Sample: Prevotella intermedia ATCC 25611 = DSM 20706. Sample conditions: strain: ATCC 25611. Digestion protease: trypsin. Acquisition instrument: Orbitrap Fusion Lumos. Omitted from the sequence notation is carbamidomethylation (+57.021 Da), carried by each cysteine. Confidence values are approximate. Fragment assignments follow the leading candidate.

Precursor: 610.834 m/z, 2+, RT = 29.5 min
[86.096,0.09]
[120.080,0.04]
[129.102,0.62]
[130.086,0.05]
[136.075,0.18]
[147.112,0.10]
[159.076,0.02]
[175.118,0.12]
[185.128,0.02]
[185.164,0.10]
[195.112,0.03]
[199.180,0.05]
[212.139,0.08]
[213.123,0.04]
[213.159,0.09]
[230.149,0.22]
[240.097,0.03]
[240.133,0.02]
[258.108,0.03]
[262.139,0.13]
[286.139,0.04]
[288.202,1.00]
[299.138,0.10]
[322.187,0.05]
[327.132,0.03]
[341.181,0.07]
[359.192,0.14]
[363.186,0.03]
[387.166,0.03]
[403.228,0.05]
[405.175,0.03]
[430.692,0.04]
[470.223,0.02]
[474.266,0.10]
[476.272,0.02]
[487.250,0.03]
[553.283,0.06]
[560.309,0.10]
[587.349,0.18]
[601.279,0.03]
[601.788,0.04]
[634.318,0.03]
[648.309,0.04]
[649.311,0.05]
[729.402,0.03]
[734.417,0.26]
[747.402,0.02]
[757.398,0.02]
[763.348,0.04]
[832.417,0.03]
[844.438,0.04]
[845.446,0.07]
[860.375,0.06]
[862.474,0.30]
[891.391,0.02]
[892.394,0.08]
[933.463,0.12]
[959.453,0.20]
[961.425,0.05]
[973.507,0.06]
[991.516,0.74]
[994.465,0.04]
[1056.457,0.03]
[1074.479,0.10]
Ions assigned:
- y1, 175.118
- y2, 288.202
- y3, 403.228
- y4, 474.266
- y5, 587.349
- y6, 734.417
- y7, 862.474
- y8, 991.516
- y9^2, 560.309
- b2, 230.149
- b3, 359.192
- b4, 487.250
- b5, 634.318
- b6, 747.402
- b8, 933.463
- y7-17, 845.446
- y8-18, 973.507
- b2-18, 212.139
- b2-17, 213.123
- b3-18, 341.181
- b4-17, 470.223
- int IA, 185.128
- int EQ-18, 240.097
- int EQ, 258.108
- int EQF-18, 387.166
- int EQF, 405.175
- imm L/I, 86.096
- imm F, 120.080
Putative IDs:
1) TKEQFIADIR - 99%
Modifications: none
Molecular formula: C54H89N15O17
Intensity explained: 60%
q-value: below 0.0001
Protein match: Urocanate hydratase (hutU, A0A2A6EE48)
Location: 2-11
Species: Prevotella intermedia
Observed mass: 1219.653 Da